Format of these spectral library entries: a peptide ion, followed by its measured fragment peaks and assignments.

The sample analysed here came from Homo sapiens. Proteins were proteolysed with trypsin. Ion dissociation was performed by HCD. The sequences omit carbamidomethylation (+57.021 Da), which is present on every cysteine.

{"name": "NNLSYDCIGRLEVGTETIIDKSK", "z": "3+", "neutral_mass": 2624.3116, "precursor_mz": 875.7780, "ions": [[129.102, 298, "y1-H2O"], [136.076, 122, "Imm-Y"], [142.061, 51], [147.113, 55, "y1"], [170.056, 49], [175.119, 47], [184.072, 235], [195.040, 118], [200.139, 111], [201.098, 128, "a2"], [201.124, 49, "int. LS"], [211.083, 46, "b2-H2O"], [212.067, 307, "b2-NH3"], [213.088, 47], [215.140, 52, "int. TI"], [216.135, 58, "y2-H2O"], [223.108, 51], [226.118, 96], [229.093, 1000, "b2"], [234.145, 168, "y2"], [235.075, 60], [244.129, 146, "int. DK"], [280.130, 48], [283.141, 45], [297.155, 76], [308.124, 75], [310.140, 80], [324.166, 44, "b3-H2O"], [325.151, 194, "b3-NH3"], [342.177, 358, "b3"], [344.230, 63, "y3-H2O"], [349.119, 42], [357.213, 50, "int. IDK"], [361.209, 47], [362.240, 289, "y3"], [371.158, 54], [394.171, 98], [411.198, 77, "b4-H2O"], [412.182, 73, "b4-NH3"], [429.210, 56, "b4"], [477.266, 243, "y4"], [590.350, 204, "y5"], [703.432, 70, "y6"], [720.364, 204], [765.337, 42], [804.482, 94, "y7"], [823.457, 97, "y15^2+"], [852.370, 43], [880.009, 48, "y16^2+"], [925.475, 48], [943.475, 54], [960.019, 131, "y17^2+"], [1007.464, 44], [1017.532, 101, "y18^2+"], [1091.598, 112, "y10"], [1094.498, 49], [1099.056, 73, "y19^2+"], [1129.589, 53], [1130.593, 54], [1142.576, 184, "y20^2+"], [1190.663, 80, "y11"], [1199.127, 95, "y21^2+"], [1581.736, 50], [1694.813, 47]]}
Posterior probability: 99%